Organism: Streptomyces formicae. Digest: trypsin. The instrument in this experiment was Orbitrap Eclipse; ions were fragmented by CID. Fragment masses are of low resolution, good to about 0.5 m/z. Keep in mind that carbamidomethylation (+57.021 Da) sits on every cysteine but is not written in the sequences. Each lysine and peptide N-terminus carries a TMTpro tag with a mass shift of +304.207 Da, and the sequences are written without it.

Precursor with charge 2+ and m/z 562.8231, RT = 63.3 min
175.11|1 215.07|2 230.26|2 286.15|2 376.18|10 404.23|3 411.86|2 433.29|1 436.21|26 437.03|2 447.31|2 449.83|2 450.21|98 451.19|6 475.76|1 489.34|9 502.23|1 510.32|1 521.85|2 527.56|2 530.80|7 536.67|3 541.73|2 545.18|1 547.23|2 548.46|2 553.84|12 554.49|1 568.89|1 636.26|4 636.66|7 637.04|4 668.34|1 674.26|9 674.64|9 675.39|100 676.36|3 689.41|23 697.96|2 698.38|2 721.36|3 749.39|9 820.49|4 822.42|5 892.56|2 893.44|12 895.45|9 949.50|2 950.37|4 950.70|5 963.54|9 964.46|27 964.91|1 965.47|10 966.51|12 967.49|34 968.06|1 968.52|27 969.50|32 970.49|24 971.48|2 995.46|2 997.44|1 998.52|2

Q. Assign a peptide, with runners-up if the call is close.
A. ALADFAGR (almost certain)

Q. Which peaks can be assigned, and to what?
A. y(1) 175.11 | y(4) 450.21 | y(6) 636.26 | y(7) 749.39 | b(1) 376.18 | b(2) 489.34 | b(4) 675.39 | b(5) 822.42 | b(6) 893.44 | b(7) 950.70 | prec-H2O^2 553.84 | y(4) M+1 451.19 | b(4) M+1 676.36

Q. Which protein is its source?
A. CRP-like cAMP-activated global transcriptional regulator (KY5_4339c, A0A291QCY0), residues 194 to 201.

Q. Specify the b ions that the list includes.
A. b1, b2, b4, b5, b6 and b7.